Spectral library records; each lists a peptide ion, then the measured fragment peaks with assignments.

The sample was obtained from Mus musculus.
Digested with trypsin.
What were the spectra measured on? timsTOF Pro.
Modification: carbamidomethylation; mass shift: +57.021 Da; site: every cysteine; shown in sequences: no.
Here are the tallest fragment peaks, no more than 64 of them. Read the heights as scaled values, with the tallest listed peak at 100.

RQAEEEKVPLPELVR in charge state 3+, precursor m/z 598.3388
240.142 2
340.191 2
356.204 1 b3
387.263 1
457.257 2
468.245 2
485.247 6 b4
488.258 1
514.805 4
516.314 2 y4
520.280 1
534.279 4 b9^2+
586.296 5
588.314 1
590.285 1
590.829 4
596.343 5 y5-NH3
600.338 3
613.367 49 y5
614.343 13
615.302 3
628.367 1
650.384 1
677.363 1
698.321 1
703.866 1 b12^2+
715.337 9 a6
725.322 2 b6-H2O
726.453 8 y6
743.332 34 b6
760.359 11
776.394 1
778.379 1
784.482 2
806.475 3 y7-NH3
817.398 1
823.504 100 y7
854.408 3 b7-NH3
864.507 1
871.428 25 b7
875.444 1
878.480 1
881.530 7
922.572 8 y8
925.483 2
942.502 15 a8
952.480 12 b8-H2O
967.501 2
970.495 45 b8
984.515 1
1056.584 1
1081.553 3
1093.594 2
1152.641 7
1181.652 2
1792.973 22
1951.172 1
Posterior probability: 0.99

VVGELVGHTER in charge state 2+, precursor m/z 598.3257
286.141 1 internal VGE
300.146 1 y5^2+
371.203 1
380.151 2
385.208 4 b4
440.242 1
464.739 1
470.296 2
476.260 2
498.279 9
540.257 2
542.266 4 y4
550.257 2
568.268 4
575.818 3
579.290 5
581.281 4 y5-H2O
589.304 4
590.784 4
619.271 4
625.372 1
636.312 3
654.373 1 b7
677.354 2
681.323 2 y6-NH3
684.354 1
694.341 1
698.360 16 y6
703.403 1
711.456 1
713.420 1
735.373 3
741.376 1
745.363 7
756.334 3
783.392 4
795.425 2
801.386 14
809.404 1
811.443 9 y7
812.457 15
818.411 7
839.453 3
862.393 1
869.383 2
873.442 1
876.470 1
883.497 3
909.414 2
926.387 2
934.424 2
940.480 3 y8
953.496 2
954.531 3
979.501 1 y9-H2O
981.472 22
997.504 33 y9
1024.490 1
1096.565 24 y10
1106.531 3
1153.561 8
1178.603 17
1195.606 71
1197.558 100
Posterior probability: 0.99

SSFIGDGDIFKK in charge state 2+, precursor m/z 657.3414
233.164 2
275.208 3 y2
276.168 1
304.129 15 b3-H2O
322.140 8 b3
345.104 3 internal GDGD
407.229 3 a4
422.278 5 y3
430.194 2
435.222 2 b4
440.186 2
447.154 1
458.189 4
474.162 1
492.172 1
497.278 1
520.243 1
535.359 8 y4
543.281 1
560.239 1
577.263 3
587.245 1
589.260 1 b6-H2O
605.256 6
650.379 2 y5
690.349 2
707.410 17 y6
718.339 3
733.352 3
751.360 2
761.310 2 b8-H2O
779.328 2 b8
797.431 1
802.408 1
822.434 14 y7
846.432 3
861.449 5 y8-H2O
865.438 2
868.472 1
874.387 1 b9-H2O
879.457 100 y8
974.530 2 y9-H2O
983.484 1
992.541 42 y9
1096.569 1
1139.610 21 y10
1140.578 2
1226.645 5 y11
1295.662 5
1313.680 41 parent
1316.664 4
Posterior probability: 0.99